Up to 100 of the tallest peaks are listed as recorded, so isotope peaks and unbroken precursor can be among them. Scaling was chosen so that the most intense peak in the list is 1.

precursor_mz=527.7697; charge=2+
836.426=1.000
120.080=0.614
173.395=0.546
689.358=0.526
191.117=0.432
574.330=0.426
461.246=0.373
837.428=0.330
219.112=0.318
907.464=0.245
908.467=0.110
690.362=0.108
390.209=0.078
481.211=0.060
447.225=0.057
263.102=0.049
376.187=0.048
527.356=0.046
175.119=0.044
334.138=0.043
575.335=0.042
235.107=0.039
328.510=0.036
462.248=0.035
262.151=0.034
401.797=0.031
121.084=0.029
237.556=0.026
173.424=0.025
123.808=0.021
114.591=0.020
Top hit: FAFDLAQSR
Conf.: 99%
Alternatives: none found
Molecular formula: C48H71N13O14
Monoisotopic mass: 1053.5243 Da
Precursor mass error: +0.5 ppm
Matched intensity: 87%
Protein: 3-isopropylmalate dehydrogenase (leuB, A0A0D8FWL2)
Residues: 165-173
Observed mass: 1053.525 Da
Stretches of unproven order: none
Peak labels:
175.119,y1
262.151,y2
390.209,y3
461.246,y4
574.330,y5
689.358,y6
836.426,y7
907.464,y8
219.112,b2
481.211,b4
191.117,a2
235.107,internal FD-CO
263.102,internal FD
334.138,internal AFD
376.187,internal FDL
447.225,internal AFDL
120.080,immonium F
121.084,immonium F M+1
462.248,y4 M+1
575.335,y5 M+1
690.362,y6 M+1
837.428,y7 M+1
908.467,y8 M+1

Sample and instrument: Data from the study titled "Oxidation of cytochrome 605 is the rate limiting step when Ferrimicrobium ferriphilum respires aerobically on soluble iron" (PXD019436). Material from Ferrimicrobium acidiphilum DSM 19497 was analysed. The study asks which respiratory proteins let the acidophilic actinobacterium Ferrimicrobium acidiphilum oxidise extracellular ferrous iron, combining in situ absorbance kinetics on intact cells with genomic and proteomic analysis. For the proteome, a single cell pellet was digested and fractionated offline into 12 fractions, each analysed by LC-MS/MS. Experimental condition: run type: fraction series; strain: DSM 19497; material: cells; fraction: basic reverse phase fraction 12. Protease for the digest: trypsin. Spectra were acquired by HCD fragmentation; the instrument was Orbitrap Fusion.